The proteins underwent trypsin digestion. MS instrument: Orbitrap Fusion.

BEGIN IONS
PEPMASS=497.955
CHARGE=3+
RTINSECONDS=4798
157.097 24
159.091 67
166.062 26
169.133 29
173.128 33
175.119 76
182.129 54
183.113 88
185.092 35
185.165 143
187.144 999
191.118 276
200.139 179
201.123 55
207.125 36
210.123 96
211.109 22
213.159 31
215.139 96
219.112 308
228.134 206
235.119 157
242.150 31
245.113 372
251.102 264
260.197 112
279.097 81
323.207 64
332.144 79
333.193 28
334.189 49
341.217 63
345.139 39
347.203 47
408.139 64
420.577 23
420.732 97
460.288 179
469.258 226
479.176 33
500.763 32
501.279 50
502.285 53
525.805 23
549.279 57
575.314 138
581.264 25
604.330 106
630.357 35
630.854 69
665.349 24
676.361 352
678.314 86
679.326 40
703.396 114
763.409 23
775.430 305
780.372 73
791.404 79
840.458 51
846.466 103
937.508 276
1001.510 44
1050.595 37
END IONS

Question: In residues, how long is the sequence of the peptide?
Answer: Residue count: 13.

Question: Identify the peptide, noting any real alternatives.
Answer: TIQVIPHVTNEIK - near certain

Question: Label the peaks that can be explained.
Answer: y2 (260.197) | y5 (604.330) | y6 (703.396) | y7 (840.458) | y7++ (420.732) | y8 (937.508) | y8++ (469.258) | y9 (1050.595) | y9++ (525.805) | b2 (215.139) | y11-H2O++ (630.357) | y11-NH3++ (630.854) | a2 (187.144) | internal PHV (334.189) | internal IQV (341.217) | internal TNE (345.139) | internal PHVTN (549.279)